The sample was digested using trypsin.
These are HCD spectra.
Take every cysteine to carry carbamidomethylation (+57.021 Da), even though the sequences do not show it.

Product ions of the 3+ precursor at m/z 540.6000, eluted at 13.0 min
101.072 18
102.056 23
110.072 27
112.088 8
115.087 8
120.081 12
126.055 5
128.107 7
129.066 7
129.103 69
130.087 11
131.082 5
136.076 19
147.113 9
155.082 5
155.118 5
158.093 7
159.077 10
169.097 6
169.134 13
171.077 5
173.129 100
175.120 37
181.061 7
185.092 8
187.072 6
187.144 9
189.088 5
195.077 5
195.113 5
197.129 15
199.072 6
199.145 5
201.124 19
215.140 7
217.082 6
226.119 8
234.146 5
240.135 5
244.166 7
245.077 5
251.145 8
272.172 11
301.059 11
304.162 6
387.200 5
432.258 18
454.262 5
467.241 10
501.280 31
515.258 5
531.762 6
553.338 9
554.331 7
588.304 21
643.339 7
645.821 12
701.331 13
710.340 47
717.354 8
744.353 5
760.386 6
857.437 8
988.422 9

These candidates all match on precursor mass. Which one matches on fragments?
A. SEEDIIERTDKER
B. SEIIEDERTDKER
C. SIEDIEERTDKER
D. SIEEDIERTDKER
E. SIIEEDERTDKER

Answer: C

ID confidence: confident, 99%
Assignments: 173.129 -> a2, 710.340 -> y11++, 175.120 -> y1, 501.280 -> int(RTDK), 102.056 -> Imm-E, 588.304 -> y9++, 201.124 -> b2, 432.258 -> y3, 701.331 -> y11-H2O++, 645.821 -> y10++, 467.241 -> y7++, 112.088 -> Imm-R-NH3, 158.093 -> y1-NH3, 304.162 -> y2, 531.762 -> y8++, 387.200 -> int(ERT)